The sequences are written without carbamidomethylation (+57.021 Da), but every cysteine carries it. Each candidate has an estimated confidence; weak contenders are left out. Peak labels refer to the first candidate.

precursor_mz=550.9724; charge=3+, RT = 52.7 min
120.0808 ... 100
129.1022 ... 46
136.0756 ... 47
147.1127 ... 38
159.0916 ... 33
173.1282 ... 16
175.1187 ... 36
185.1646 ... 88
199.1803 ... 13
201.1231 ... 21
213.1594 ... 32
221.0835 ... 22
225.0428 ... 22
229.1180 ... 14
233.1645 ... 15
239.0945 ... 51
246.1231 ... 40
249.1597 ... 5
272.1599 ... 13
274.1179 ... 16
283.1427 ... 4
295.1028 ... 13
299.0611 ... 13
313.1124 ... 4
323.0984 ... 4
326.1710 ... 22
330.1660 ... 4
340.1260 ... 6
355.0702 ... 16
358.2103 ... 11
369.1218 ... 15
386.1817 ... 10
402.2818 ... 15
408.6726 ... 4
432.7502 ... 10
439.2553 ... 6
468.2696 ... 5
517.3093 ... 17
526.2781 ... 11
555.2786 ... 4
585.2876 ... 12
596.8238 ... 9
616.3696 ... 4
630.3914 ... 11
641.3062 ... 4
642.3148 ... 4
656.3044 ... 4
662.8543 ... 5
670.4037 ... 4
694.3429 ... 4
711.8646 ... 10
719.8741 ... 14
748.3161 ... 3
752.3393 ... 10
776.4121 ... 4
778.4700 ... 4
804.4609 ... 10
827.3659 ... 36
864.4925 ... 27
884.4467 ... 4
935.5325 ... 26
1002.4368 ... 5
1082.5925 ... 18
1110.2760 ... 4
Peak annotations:
175.1187,y(1) +R
402.2818,y(3) +KV
517.3093,y(4) +D
630.3914,y(5) +I
864.4925,y(7) +SF
432.7502,y(7)++
935.5325,y(8) +A
468.2696,y(8)++
1082.5925,y(9) +F
662.8543,y(11)++ +NQ
719.8741,y(12)++ +N
776.4121,y(13)++ +L
213.1594,b(2) +VL
596.8238,y(10)-H2O++
185.1646,a(2)
120.0808,imm. F
Likeliest peptide: VLNNQFASFIDKVR, probability 0.99
PTMs: none
Molecular formula: C75H119N21O21
Calculated monoisotopic mass: 1649.8889 Da
Cleavages seen: 10 of 13
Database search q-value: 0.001

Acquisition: This one is from Bos taurus. Genome-centric metaproteomics of rumen fluid from lactating dairy cows and goats fed a control hay/concentrate diet or a diet supplemented with corn oil and wheat starch, which lowers methane emission. The study asks what metabolic niches rumen ciliate protozoa occupy relative to bacteria and how diet shifts them; an independent bull feeding dataset was used for validation. The sample: material: rumen fluid; extract: SDS lysate, in-gel tryptic digest. The proteins were cleaved with trypsin. Measurements were performed with Q Exactive HF as the instrument.